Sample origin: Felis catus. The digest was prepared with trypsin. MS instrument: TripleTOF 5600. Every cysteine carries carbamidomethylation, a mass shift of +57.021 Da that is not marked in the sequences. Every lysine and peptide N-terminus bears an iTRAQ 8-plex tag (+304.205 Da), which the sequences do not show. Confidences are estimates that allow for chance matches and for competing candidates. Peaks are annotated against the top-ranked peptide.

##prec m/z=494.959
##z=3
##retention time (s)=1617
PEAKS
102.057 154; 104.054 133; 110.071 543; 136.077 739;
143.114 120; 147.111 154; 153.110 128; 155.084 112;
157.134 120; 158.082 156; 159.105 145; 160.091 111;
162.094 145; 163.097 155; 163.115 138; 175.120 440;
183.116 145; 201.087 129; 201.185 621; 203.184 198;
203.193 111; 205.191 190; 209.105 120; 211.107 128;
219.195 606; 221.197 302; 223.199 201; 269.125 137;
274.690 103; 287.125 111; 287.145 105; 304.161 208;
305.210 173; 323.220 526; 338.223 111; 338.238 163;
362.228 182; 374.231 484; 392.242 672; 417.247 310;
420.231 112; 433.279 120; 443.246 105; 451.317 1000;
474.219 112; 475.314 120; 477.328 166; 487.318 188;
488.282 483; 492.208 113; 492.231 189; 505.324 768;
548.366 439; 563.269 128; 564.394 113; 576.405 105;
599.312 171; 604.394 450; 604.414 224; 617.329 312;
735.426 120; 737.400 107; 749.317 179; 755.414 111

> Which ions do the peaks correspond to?
imm(M) 104.054
y2(2+) 274.690
cleaved tag 305.210
b1 392.242
y1 451.317
a2 477.328
b2-H2O 487.318
b2 505.324
y2 548.366
a3 576.405
b3 604.394
b4 735.426

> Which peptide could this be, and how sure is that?
SLVMEAPK (0.98)

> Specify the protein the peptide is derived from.
Sarcoglycan delta (SGCD, A0ABI7WPU2), residues 240 to 247.

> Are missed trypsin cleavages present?
Missed sites: 0.